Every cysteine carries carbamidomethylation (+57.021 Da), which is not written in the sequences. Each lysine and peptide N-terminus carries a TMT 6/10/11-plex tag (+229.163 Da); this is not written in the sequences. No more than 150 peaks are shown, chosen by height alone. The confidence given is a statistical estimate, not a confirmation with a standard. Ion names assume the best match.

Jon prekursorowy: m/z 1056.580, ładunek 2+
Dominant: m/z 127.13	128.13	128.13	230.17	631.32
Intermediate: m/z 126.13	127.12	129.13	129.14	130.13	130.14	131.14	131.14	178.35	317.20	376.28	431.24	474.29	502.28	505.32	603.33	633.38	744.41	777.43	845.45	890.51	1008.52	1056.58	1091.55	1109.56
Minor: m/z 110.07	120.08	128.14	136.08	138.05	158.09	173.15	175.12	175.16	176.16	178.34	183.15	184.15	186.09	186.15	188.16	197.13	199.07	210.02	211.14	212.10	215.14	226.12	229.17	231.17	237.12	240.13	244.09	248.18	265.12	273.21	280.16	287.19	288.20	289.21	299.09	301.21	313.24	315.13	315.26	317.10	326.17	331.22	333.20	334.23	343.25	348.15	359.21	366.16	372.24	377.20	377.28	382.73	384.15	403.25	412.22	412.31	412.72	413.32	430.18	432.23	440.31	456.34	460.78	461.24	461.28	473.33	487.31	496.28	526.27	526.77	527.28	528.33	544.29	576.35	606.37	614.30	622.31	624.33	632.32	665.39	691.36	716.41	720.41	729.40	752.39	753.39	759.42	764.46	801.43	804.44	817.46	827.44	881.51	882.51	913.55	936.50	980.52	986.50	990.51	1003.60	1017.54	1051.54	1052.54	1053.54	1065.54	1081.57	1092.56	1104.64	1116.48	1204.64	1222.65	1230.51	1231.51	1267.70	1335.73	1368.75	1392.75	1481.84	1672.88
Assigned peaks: y1 376.28, y2 505.32, y3 576.35, y4 633.38, y5 720.41, y6 777.43, y7 890.51, y8 1003.60, y9 1104.64, y10 1267.70, y11 1368.75, y12 1481.84, b1 317.20, b2 431.24, b3 502.28, b4 631.32, b5 744.41, b6 845.45, b7 1008.52, b8 1109.56, b9 1222.65, b10 1335.73, b11 1392.75, y2-H2O 487.31, y6-H2O 759.42, b4-NH3 614.30, b6-H2O 827.44, b7-H2O 990.51, b8-H2O 1091.55, b9-H2O 1204.64, a1 289.21, a2 403.25, a3 474.29, a4 603.33, a5 716.41, a6 817.46, a7 980.52, a8 1081.57, parent++ 1056.58, internal-NA-CO 158.09, internal-NA 186.09, internal-IT-H2O 197.13, internal-IT 215.14, internal-TY-CO 237.12, internal-TY 265.12, internal-NAE 315.13, internal-TYT-H2O 348.15, internal-TYT 366.16, Imm-Y 136.08, tag ion 230.17, tag reporter 126.13, tag reporter 127.12, tag reporter 127.13, tag reporter 128.13, tag reporter 128.13, tag reporter 128.14, tag reporter 129.13, tag reporter 129.14, tag reporter 130.13, tag reporter 130.14, tag reporter 131.14, tag reporter 131.14, tag ion isotope 231.17, y1 isotope 377.28, b4 isotope 632.32, b8-H2O isotope 1092.56
Potential peptides:
* SNAEITYTLLGSGAEK | 99%
Modifications: only the fixed ones | Elemental formula: C87[13C]8H156N20[15N]2O31 | Bond coverage: 15 of 15 | From protein: Protocadherin Fat 1 (FAT1, Q14517) | Position in protein: 3054-3069 | Taxon: Homo sapiens | Observed mass: 2111.145 Da | Residues whose order the peaks leave open: none

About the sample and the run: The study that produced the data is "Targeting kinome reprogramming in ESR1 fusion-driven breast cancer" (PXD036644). The study's record names Homo sapiens and Mus musculus. Experimental condition: material: patient-derived xenograft tumor; clinical group: ER-positive breast cancer; fraction: 05. The proteins were cleaved with trypsin. Spectra from LTQ Orbitrap, fragmentation method HCD.